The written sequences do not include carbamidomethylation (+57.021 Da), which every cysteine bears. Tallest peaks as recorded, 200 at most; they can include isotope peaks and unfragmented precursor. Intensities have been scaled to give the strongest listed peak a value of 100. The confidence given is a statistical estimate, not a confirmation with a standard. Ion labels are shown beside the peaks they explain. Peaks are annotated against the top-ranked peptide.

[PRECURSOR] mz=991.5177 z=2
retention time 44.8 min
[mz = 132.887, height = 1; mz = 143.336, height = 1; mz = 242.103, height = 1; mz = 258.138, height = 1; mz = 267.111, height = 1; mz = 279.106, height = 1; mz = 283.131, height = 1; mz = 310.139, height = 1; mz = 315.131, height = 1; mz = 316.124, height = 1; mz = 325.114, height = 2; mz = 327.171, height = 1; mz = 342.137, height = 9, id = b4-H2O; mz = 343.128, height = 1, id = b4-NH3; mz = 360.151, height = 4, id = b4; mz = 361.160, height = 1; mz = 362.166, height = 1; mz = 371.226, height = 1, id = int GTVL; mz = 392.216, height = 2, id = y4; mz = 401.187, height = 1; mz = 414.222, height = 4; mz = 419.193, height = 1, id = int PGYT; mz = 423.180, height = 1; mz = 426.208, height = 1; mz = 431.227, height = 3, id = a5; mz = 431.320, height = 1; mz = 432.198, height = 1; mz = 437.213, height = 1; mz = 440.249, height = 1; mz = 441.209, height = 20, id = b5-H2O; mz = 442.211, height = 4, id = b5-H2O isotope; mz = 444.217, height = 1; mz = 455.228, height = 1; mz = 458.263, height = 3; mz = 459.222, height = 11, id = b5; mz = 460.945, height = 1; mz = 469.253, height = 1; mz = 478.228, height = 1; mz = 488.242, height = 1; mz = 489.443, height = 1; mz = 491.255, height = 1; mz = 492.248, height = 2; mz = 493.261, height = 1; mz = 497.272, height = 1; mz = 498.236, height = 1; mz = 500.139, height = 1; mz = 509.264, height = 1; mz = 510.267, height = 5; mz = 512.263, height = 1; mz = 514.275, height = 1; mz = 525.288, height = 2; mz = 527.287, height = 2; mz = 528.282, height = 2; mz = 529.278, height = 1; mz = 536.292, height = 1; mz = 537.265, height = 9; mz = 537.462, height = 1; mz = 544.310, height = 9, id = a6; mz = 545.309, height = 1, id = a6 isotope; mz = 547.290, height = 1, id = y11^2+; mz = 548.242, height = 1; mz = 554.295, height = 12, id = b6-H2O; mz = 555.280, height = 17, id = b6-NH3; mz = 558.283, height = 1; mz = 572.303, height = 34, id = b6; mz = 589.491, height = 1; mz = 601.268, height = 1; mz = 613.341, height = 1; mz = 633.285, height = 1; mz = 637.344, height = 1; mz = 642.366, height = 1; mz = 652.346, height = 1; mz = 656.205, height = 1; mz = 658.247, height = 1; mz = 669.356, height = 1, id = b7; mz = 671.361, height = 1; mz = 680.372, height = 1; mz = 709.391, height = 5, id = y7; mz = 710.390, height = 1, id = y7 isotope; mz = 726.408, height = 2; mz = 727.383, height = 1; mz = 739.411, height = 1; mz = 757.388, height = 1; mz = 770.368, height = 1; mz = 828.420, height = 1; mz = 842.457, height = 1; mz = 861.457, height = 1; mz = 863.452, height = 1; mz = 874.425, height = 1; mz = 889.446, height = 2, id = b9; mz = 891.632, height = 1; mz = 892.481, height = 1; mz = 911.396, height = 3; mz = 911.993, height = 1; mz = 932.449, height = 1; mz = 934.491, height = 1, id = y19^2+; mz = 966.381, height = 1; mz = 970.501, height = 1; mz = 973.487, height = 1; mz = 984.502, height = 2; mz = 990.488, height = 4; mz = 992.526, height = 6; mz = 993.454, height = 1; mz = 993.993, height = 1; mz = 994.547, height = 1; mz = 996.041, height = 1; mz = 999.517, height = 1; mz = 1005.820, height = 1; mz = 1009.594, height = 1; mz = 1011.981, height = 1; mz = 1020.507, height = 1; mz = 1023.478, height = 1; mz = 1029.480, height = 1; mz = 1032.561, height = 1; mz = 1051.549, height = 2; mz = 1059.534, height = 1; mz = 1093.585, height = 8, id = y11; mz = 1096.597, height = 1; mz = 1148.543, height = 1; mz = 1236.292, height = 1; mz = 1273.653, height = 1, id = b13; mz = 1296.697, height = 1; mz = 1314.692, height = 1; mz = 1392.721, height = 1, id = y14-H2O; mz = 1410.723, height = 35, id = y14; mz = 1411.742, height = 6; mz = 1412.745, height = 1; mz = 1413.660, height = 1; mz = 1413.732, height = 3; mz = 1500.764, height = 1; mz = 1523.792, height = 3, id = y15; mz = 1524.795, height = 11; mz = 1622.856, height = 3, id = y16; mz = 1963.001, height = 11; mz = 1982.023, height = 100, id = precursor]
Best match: NSGTVLPGYTPSVGFLGTSK
Estimated confidence: fairly confident
Mods: none; Molecular formula: C89H140N22O29; Matched intensity: 67%; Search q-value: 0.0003; Source protein: Protein involved in gliding motility SprA (SAMN05444388_101261, A0A1M5G5I4); Residues: 1955-1974; Protein's organism: Flavobacterium johnsoniae

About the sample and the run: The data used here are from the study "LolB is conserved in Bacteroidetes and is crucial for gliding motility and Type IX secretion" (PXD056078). The sample comes from Flavobacterium johnsoniae. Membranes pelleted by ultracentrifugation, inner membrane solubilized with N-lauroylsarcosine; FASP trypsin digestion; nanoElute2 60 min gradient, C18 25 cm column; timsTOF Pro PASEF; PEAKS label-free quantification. The protease here was trypsin. Which instrument? timsTOF Pro.